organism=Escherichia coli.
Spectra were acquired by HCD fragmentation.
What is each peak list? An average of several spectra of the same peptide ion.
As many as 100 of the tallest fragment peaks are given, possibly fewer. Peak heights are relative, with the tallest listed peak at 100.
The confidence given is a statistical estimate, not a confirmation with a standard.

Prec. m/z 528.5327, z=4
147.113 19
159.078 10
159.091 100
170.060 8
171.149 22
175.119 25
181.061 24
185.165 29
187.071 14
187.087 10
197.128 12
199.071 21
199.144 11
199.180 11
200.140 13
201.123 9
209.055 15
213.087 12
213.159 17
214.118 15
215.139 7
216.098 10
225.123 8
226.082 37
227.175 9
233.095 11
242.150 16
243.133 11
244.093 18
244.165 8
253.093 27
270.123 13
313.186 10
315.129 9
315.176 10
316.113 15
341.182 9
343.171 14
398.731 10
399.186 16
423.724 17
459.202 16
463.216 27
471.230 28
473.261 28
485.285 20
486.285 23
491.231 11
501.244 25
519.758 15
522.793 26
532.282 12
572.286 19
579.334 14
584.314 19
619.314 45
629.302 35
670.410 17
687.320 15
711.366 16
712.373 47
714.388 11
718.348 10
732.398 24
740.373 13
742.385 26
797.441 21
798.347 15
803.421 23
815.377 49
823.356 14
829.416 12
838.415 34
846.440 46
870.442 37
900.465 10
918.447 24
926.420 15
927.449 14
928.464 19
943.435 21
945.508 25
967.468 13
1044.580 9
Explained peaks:
y(1) +K: 147.113
y(4)³⁺ +RGD: 159.091
y(5) +G: 532.282
y(6) +S: 619.314
y(7) +L: 732.398
y(8) +N: 846.440
y(8)²⁺: 423.724
y(9) +V: 945.508
y(9)²⁺: 473.261
y(10) +V: 1044.580
y(10)²⁺: 522.793
y(11)²⁺ +L: 579.334
b(2) +EN: 244.093
y(7)-H2O: 714.388
y(8)-NH3: 829.416
b(2)-H2O: 226.082
b(7)-H2O: 823.356
a(2): 216.098
int. VVN: 313.186
int. PDK: 341.182
int. PDKEQL: 711.366
Best match: ENPDKEQLLVVNLSGRGDK, probability 0.99
Chemical formula: C89H151N27O32
Intensity explained: 31%
Protein: Tryptophan synthase beta chain (trpB, P0A879)
Position in protein: 364-382
Order not shown by the fragments: E1-N2, P3-L8, R16-D18